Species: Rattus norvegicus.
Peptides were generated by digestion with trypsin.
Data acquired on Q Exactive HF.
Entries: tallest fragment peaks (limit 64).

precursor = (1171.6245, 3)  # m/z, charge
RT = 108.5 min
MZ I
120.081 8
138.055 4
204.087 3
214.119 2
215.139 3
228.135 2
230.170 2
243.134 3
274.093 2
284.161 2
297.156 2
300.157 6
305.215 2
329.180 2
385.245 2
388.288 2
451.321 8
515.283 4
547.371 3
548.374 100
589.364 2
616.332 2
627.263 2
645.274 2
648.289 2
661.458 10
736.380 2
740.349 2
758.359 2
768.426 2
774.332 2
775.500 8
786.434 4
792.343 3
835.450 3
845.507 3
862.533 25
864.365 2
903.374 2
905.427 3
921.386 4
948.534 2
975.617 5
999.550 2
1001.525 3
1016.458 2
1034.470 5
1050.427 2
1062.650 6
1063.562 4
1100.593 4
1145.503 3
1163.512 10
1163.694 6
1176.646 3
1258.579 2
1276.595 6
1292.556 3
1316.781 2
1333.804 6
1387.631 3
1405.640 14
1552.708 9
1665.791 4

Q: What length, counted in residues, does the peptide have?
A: 29 amino acid residues.

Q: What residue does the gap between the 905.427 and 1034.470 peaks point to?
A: Difference 129.043, in line with glutamate (E) (residue mass 129.043).

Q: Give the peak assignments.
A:
451.321 → y1+ +K[TMTpro]
548.374 → y2+ +P
661.458 → y3+ +L
775.500 → y4+ +N
862.533 → y5+ +S
975.617 → y6+ +I
1062.650 → y7+ +S
1163.694 → y8+ +T
1333.804 → y10+ +GL
243.134 → b2+ +IE
300.157 → b3+ +G
758.359 → b7+
905.427 → b8+ +F
1034.470 → b9+ +E
1163.512 → b10+ +E
1276.595 → b11+ +L
1405.640 → b12+ +E
1552.708 → b13+ +F
1665.791 → b14+ +L
845.507 → y5-NH3+
1316.781 → y10-NH3+
740.349 → b7-H2O+
1016.458 → b9-H2O+
1145.503 → b10-H2O+
1258.579 → b11-H2O+
1387.631 → b12-H2O+
215.139 → a2+
214.119 → internal NV
228.135 → internal IN
329.180 → internal TIN
120.081 → Imm-F
305.215 → intact tag

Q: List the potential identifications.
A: IEGLTDEFEELEFLSTINVGLTSISNLPK[TMTpro] [0.99]